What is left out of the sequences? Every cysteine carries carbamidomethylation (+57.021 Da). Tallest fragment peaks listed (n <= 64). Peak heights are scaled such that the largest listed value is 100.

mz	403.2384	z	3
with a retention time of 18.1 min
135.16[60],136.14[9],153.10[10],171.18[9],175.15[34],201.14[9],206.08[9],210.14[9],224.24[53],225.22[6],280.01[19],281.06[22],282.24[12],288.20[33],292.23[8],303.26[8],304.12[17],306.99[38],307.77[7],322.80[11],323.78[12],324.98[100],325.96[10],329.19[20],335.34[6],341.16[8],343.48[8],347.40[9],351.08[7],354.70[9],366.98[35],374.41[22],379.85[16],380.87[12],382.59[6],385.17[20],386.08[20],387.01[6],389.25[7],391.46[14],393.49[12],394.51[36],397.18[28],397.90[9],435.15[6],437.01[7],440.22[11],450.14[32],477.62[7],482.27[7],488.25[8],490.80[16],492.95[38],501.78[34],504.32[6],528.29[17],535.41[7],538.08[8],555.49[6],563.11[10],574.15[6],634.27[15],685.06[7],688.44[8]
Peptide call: AK(+6.02)EDLAK(+6.02)SEAK(+6.02)
Assignment confidence: 0.99
Elemental formula: C32[13C]18H88N14O19; Share of listed intensity explained: 33%; Bond coverage: 7 of 10; Organism: Mus musculus; Order taken from the database: A1-K2, E3-D4, S8-E9
Explained peaks: 135.16 -> y1-H2O | 153.10 -> y1 | 206.08 -> b2 | 224.24 -> y2 | 306.99 -> a3 | 379.85 -> y7++ or y10+++ | 440.22 -> y4 | 450.14 -> b4 | 492.95 -> b9++ | 501.78 -> y9++ | 528.29 -> b10++ | 563.11 -> b5 | 574.15 -> y5 | 634.27 -> b6

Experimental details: Organism of origin: Mus musculus. Conditions of this sample: treatment: pulsed SILAC heavy lysine diet. Digestion of the proteins employed trypsin. Precursors were fragmented using CID. Fragment m/z values are accurate only to about 0.5.